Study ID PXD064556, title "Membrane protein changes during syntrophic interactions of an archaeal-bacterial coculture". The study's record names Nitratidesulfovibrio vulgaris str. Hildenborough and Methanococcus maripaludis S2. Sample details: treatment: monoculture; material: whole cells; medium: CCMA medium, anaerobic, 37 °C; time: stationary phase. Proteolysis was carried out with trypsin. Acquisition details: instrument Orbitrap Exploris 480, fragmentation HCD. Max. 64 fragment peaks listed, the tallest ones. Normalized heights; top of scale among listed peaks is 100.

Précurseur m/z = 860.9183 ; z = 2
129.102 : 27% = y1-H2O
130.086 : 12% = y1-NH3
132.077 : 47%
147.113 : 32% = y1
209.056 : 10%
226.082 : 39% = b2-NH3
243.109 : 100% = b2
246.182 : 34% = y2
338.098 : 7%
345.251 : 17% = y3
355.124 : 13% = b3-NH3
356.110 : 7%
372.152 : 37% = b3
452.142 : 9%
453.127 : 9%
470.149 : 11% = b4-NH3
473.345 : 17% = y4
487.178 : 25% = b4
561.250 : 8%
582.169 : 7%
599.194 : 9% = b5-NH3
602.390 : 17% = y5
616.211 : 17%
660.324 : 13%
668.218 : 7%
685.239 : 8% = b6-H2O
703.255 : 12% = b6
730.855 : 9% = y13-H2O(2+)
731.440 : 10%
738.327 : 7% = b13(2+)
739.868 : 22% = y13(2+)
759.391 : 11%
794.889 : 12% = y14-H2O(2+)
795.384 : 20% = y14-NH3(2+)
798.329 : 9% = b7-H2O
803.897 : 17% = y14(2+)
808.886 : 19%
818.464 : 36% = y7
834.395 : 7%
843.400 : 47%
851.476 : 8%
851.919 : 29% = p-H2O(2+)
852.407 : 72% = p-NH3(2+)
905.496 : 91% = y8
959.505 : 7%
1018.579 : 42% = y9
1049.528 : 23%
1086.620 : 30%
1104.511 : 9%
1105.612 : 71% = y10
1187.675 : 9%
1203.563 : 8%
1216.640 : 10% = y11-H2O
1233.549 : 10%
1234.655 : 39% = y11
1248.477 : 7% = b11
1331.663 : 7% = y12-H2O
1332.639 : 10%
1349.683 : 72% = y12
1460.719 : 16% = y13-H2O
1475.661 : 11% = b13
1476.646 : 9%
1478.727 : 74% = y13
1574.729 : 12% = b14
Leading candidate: NQEDESLSSEEKVVK
Confidence in the match: 0.99
Modifications: none
Mass error: +3.3 ppm
Explained intensity: 75%
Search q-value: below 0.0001
Protein match: Glycine--tRNA ligase (glyS, Q6M0Q7)
Protein's organism: Methanococcus maripaludis
Precursor neutral mass: 1719.822 Da
Stretches of unproven order: S9-E10